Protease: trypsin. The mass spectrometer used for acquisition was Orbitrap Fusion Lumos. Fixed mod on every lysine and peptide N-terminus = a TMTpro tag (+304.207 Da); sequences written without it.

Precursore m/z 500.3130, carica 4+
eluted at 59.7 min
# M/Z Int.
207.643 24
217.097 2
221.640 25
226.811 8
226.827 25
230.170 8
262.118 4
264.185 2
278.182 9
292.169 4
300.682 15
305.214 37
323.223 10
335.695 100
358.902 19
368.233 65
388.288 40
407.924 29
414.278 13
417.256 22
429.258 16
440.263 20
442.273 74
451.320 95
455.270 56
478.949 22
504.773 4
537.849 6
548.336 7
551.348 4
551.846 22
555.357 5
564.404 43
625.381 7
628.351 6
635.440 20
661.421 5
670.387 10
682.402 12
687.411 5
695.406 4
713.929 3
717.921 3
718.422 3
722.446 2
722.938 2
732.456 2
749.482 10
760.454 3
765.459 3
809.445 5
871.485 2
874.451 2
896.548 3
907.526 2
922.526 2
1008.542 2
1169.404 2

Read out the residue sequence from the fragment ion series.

The uncharged mass of the precursor at m/z 500.3130 (4+) is 1997.223 Da.

Series: y; read from: C-terminus; start: water plus a proton (19.018):
y1 451.320: +432.302 = K(+304.21)
y2 564.404: +113.084 = L/I
y3 635.440: +71.036 = A
y4 749.482: +114.042 = N
y5 896.548: +147.066 = F
Interval from the last y ion to the full peptide (MH+): 1101.68 = a stretch that the mass alone does not identify

b ladder from the N-terminus, baseline proton = 1.007:
b1 442.273: +441.266 = H with the terminal +304.21
b2 555.357: +113.084 = L/I
b3 670.387: +115.030 = D

Given the precursor mass, the b ion at 670.387 and the y ion at 896.548 break bonds that are 432.30 apart: K(+304.21)

The matched peptide is HLDKFNALK, calculated mass 1997.224 Da. Caveat: nothing in these steps tells L from I.

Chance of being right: 99%
Ion assignments: b1 2+ at 221.640 | int. FN at 262.118 | b2 2+ at 278.182 | intact tag at 305.214 | b3 2+ at 335.695 | b4 3+ at 368.233 | a1 at 414.278 | b5 3+ at 417.256 | y5-NH3 2+ at 440.263 | b1 at 442.273 | y1 at 451.320 | b6 3+ at 455.270 | b7 3+ at 478.949 | int. DK at 548.336 | b4 2+ at 551.846 | b2 at 555.357 | y2 at 564.404 | b5 2+ at 625.381 | y3 at 635.440 | int. LDK at 661.421 | b3 at 670.387 | b6 2+ at 682.402 | int. DKF at 695.406 | y7-NH3 2+ at 713.929 | b7 2+ at 717.921 | b7 2+ isotope at 718.422 | y7 2+ at 722.446 | y4-NH3 at 732.456 | y4 at 749.482 | b8-H2O 2+ at 765.459 | int. DKFN at 809.445 | y5 at 896.548